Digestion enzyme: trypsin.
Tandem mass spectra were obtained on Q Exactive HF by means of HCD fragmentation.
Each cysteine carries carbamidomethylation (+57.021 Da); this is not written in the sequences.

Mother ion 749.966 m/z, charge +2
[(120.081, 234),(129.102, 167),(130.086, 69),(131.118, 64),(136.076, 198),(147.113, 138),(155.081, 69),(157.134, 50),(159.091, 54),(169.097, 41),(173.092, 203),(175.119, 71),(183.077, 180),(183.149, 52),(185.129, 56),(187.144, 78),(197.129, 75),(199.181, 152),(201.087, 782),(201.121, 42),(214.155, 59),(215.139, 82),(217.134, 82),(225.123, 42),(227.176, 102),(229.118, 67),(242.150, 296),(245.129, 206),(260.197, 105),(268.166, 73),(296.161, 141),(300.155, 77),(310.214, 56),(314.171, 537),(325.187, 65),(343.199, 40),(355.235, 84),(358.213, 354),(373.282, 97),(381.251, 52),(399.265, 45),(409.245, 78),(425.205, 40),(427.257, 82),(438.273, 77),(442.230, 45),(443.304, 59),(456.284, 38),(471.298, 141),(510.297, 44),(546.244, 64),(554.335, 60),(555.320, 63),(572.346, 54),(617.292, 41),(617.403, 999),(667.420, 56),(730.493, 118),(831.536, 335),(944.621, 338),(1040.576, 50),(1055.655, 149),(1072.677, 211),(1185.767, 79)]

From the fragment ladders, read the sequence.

In neutral form, the 2+ precursor at m/z 749.966 has a mass of 1497.917 Da.

Beginning at water plus a proton (19.018), read the y ions from the C-terminus:
y1 147.113: +128.095 = K
y2 260.197: +113.084 = L/I
y3 373.282: +113.085 = L/I
y5 617.403: +244.121 = a gap that may be F + P, or L/I + M (this step gives no order)
y6 730.493: +113.090 = L/I
y7 831.536: +101.043 = T
y8 944.621: +113.085 = L/I
y9 1072.677: +128.056 = Q
y10 1185.767: +113.090 = L/I
Remaining mass between the last y ion and MH+: 313.16 = unidentified residues

From a start of one proton (1.007), the b ions read from the N-terminal end:
b2 201.087: +200.080 = a gap that may be A + E (this step gives no order)
b3 314.171: +113.084 = L/I
b4 427.257: +113.086 = L/I
b5 555.320: +128.063 = Q

Reading, N- to C-terminus: [200.080]LLQLTL[244.121]LLK (unresolved stretches are given as masses). Each L may be isoleucine.

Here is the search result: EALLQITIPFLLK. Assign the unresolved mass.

- EA: calculated 200.080, observed 200.080
- PF: calculated 244.121, observed 244.121
Total: 1497.917 Da calculated, 1497.917 Da from the precursor.

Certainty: 99%
Fragment annotation: 617.403 (y5) | 201.087 (b2) | 314.171 (b3) | 358.213 (int(IPF)) | 944.621 (y8) | 831.536 (y7) | 242.150 (int(LQ)) | 120.081 (immonium F) | 1072.677 (y9) | 245.129 (int(PF)) | 173.092 (a2) | 183.077 (b2-H2O) | 129.102 (y1-H2O) | 199.181 (int(LL-CO)) | 1055.655 (y9-NH3) | 471.298 (int(IPFL)) | 296.161 (b3-H2O) | 147.113 (y1) | 730.493 (y6) | 260.197 (y2) | 227.176 (int(LL)) | 373.282 (y3) | 355.235 (int(LLQ)) | 427.257 (b4) | 217.134 (int(PF-CO)) | 215.139 (int(IT)) | 1185.767 (y10) | 409.245 (b4-H2O) | 187.144 (int(IT-CO)) | 197.129 (int(IT-H2O)) | 130.086 (y1-NH3) | 325.187 (int(QIT-H2O)) | 555.320 (b5) | 214.155 (int(LQ-CO)) | 185.129 (int(AL)) | 157.134 (int(AL-CO)) | 343.199 (int(QIT)) | 456.284 (int(LQIT))